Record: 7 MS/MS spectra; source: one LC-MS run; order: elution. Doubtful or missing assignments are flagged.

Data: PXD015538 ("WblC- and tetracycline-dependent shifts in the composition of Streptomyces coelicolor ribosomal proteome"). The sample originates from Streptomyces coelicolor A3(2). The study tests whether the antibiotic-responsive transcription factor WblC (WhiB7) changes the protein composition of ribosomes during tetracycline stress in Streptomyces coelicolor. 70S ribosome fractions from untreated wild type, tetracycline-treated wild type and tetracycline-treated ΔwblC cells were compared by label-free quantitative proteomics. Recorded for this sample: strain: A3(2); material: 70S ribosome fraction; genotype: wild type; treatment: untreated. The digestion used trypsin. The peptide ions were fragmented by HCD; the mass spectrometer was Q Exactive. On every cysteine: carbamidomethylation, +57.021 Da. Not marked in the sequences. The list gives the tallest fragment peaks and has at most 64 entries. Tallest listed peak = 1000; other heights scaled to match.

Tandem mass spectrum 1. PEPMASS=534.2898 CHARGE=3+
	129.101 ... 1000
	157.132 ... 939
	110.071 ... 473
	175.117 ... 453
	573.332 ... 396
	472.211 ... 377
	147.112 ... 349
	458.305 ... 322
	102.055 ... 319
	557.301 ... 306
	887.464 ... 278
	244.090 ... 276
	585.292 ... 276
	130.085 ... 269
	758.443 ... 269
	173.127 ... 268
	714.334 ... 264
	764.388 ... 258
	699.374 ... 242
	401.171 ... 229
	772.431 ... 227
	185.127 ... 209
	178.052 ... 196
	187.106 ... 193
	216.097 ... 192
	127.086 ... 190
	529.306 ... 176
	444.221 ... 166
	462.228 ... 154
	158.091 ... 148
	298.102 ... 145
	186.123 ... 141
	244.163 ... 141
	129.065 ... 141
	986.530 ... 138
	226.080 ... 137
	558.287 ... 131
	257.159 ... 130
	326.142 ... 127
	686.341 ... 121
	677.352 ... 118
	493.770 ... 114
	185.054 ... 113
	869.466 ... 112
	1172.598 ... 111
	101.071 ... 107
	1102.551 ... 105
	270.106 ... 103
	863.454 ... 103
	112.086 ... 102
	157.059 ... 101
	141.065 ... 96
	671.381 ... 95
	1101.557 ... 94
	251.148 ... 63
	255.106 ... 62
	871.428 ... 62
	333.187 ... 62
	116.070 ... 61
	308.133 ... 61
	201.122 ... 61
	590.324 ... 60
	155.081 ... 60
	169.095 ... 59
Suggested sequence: TSHITVVVSSKEGTR
Confidence: 99%
Interpreted peaks:
Imm-E 102.055
Imm-H 110.071
Imm-R-NH3 112.086
y1-NH3 158.091
y1 175.117
b3-H2O 308.133
b3 326.142
y3 333.187
y4-H2O 444.221
y4 462.228
y5 590.324
y6 677.352
y7 764.388
y8 863.454
Likely interfering peptide: ALNEADVDNNRGALK (3+), giving y1 147.112, b2 185.127, y8 887.464, y9 986.530, y10 1101.557, y11 1172.598

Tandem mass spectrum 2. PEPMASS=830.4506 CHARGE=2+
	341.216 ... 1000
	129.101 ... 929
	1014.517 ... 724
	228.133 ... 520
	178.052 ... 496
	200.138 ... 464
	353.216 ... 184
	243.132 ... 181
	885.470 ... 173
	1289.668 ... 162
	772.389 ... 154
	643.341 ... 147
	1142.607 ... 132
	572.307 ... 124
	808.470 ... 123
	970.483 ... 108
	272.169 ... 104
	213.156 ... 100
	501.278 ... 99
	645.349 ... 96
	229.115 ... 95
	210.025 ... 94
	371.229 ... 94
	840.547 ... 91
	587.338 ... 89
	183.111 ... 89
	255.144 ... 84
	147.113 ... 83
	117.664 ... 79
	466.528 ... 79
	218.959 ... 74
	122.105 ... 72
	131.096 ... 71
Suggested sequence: KLEFKELEAAQTPR
Confidence: 99%
Interpreted peaks:
y2-NH3 255.144
y2 272.169
b3-H2O 353.216
b3 371.229
y4 501.278
y5 572.307
y6 643.341
y11^2+ 645.349
y7 772.389
y8 885.470
y9 1014.517
y10 1142.607
y11 1289.668

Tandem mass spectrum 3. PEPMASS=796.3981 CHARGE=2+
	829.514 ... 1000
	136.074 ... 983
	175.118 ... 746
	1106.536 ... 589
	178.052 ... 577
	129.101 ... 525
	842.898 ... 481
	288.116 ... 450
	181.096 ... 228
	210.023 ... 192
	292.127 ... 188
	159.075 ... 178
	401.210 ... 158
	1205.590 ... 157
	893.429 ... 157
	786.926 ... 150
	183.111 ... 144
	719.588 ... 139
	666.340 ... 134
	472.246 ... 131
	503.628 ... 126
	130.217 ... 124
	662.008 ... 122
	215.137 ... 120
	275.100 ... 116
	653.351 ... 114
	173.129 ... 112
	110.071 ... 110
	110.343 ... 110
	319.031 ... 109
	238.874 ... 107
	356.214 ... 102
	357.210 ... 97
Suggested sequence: TGEVVGSVDYLAPER
Confidence: 90%
Interpreted peaks:
Imm-Y 136.074
b2 159.075
y1 175.118
b3 288.116
y3 401.210
y4 472.246
y10 1106.536

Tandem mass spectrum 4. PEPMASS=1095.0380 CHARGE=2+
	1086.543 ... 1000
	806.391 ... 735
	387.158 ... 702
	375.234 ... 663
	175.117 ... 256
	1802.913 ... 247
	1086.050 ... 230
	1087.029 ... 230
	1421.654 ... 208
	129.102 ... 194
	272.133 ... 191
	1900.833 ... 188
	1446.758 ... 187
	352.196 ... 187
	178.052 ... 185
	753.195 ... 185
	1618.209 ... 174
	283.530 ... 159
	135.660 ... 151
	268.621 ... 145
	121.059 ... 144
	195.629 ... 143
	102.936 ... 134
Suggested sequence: RDDGSVLLGLQNDTASGDISR
Confidence: 90%
Interpreted peaks:
y1 175.117
b2 272.133
y3 375.234
b3 387.158
y8 806.391
y18 1802.913

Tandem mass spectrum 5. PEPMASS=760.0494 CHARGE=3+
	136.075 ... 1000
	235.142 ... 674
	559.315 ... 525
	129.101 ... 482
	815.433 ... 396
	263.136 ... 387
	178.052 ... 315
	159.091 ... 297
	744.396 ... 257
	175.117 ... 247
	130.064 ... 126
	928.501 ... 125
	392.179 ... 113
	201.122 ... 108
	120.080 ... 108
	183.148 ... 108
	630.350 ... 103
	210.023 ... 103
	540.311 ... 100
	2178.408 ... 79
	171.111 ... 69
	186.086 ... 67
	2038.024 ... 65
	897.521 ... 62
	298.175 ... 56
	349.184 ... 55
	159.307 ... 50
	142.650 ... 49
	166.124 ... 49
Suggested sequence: VYEVTDSKQNWLANAPLSSR
Confidence: 90%
Interpreted peaks:
Imm-Y 136.075
Imm-W 159.091
y1 175.117
internal AN 186.086
internal VT 201.122
a2 235.142
b2 263.136
internal PLS 298.175
y3 349.184
b3 392.179
y5 559.315
y6 630.350
y7 744.396
y8 815.433
y9 928.501

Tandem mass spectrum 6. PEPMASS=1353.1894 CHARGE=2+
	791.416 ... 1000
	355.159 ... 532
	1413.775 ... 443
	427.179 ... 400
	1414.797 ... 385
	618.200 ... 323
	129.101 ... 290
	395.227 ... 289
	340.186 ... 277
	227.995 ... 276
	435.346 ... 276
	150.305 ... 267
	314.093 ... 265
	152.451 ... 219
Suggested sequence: GSNLEFSLGYSHPILVEAPEGITFK
Confidence: 60%
Interpreted peaks:
y1-H2O 129.101
b4-NH3 355.159
y3 395.227
internal EAPE 427.179
y7 791.416
y13 1413.775

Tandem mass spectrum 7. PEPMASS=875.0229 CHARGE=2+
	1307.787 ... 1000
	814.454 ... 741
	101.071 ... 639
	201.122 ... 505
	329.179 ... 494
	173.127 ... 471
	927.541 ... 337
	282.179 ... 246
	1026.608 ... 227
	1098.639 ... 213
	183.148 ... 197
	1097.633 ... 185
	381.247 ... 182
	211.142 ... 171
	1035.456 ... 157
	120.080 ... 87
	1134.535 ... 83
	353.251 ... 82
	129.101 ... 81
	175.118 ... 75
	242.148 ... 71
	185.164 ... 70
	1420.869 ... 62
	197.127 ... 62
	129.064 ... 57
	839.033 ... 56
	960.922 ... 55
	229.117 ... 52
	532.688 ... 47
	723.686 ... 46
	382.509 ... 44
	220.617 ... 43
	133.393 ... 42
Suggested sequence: SLQLPIAVLPAAGIMVR
Confidence: 99%
Interpreted peaks:
Imm-Q 101.071
internal AG 129.064
a2 173.127
y1 175.118
internal LP-CO 183.148
b2 201.122
internal LP 211.142
internal LQ 242.148
internal PIA 282.179
b3 329.179
internal PIAV 381.247
y8 814.454
y9 927.541
y10 1026.608
y11 1097.633
y11 13C 1098.639
y13 1307.787
y14 1420.869